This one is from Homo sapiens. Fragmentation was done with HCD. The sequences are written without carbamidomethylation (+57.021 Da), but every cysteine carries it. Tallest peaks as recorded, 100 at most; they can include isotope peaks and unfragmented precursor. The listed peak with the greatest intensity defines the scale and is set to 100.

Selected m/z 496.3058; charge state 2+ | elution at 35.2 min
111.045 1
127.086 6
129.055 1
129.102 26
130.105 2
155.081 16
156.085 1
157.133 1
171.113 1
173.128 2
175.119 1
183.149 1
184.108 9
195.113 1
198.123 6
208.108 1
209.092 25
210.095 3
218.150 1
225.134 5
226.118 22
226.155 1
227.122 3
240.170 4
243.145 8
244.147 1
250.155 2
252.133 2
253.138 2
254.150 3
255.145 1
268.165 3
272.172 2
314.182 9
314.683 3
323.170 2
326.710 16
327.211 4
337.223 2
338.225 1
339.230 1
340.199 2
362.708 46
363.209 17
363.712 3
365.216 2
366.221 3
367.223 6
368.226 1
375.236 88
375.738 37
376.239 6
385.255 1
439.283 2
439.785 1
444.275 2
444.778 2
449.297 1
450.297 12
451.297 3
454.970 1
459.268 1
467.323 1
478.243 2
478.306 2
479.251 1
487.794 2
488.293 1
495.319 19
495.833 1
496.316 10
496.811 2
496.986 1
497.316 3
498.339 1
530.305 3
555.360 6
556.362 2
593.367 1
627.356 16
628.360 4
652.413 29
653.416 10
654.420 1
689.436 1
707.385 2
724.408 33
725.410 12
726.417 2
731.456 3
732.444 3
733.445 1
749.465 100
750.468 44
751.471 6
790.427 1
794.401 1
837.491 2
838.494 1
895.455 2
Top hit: NKPPGLLPR
Posterior probability: 99%
Molecular formula: C45H78N14O11 | Explained intensity: 57% | Species: Homo sapiens | Observed mass: 990.597 Da | Order not fixed by the main ion series: none
Explained peaks: 127.086 (int PG-CO), 155.081 (int PG), 156.085 (int PG+i), 171.113 (int GL), 175.119 (y1), 195.113 (int PP), 225.134 (b2-H2O), 226.118 (b2-NH3), 226.155 (int KP), 227.122 (b2-NH3+i), 243.145 (b2), 244.147 (b2+i), 252.133 (int PPG), 255.145 (y2-NH3), 268.165 (int PGL), 272.172 (y2), 323.170 (b3-NH3), 326.710 (y6^2), 327.211 (y6^2+i), 340.199 (b3), 365.216 (int PPGL), 375.236 (y7^2), 375.738 (y7^2+i), 376.239 (y7^2+2i), 385.255 (y3), 439.283 (y8^2), 439.785 (y8^2+i), 487.794 (prec-NH3^2), 488.293 (prec-NH3^2+i), 498.339 (y4), 555.360 (y5), 556.362 (y5+i), 652.413 (y6), 653.416 (y6+i), 654.420 (y6+2i), 732.444 (y7-NH3), 733.445 (y7-NH3+i), 749.465 (y7), 750.468 (y7+i), 751.471 (y7+2i)